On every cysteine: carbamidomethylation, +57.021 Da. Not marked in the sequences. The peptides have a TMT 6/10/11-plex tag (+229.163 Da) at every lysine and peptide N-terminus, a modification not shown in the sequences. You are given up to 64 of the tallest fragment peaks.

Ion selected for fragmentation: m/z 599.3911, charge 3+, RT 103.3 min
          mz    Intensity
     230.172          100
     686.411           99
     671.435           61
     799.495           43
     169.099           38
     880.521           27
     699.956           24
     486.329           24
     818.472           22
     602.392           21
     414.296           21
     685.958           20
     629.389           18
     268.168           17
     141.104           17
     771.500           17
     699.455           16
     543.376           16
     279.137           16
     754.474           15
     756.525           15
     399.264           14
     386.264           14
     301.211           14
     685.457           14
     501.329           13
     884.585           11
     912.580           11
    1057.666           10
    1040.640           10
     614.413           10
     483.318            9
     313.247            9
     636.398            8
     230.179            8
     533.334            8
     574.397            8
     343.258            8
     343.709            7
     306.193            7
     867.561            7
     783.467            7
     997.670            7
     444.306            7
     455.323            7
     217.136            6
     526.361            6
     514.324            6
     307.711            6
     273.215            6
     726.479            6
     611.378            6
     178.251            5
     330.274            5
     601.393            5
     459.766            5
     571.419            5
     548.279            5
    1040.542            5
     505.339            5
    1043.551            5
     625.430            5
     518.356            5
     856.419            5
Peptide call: AISQGLLQKPAVL, 0.99
Modified residues: only the fixed ones
Formula: C77[13C]8H148N18[15N]2O21
Calculated mass: 1795.1337 Da
Precursor error: +9.9 ppm
Share of listed intensity explained: 51%
Cleavages seen: 9 of 12
Protein match: Citrate lyase alpha chain (Dhaf_4206, B8FTX1)
Position in protein: 139-151
Neutral mass: 1795.151 Da
Cleavage: one end was not made by the enzyme
Peak annotations: 230.172 cleaved tag | 268.168 internal-PAV | 273.215 a1 | 301.211 b1 | 399.264 y4 | 414.296 b2 | 483.318 b3-18 | 501.329 b3 | 526.361 internal-KPA | 601.393 a4 | 611.378 b4-18 | 625.430 internal-KPAV | 629.389 b4 | 686.411 b5 | 699.455 b9^2 | 699.956 b9^2 iso1 | 756.525 y5 | 771.500 a6 | 799.495 b6 | 867.561 y6-17 | 884.585 y6 | 912.580 b7 | 997.670 y7 | 1040.640 b8

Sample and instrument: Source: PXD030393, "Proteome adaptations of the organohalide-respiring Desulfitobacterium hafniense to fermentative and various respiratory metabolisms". The biological source of the sample is Desulfitobacterium hafniense DCB-2. Experimental condition: strain: DCB-2; material: cells; extract: OFF-Gel peptide fraction; fraction: 12. The peptides come from proteins digested with trypsin. Fragment spectra were generated by HCD and measured on Orbitrap Fusion Lumos.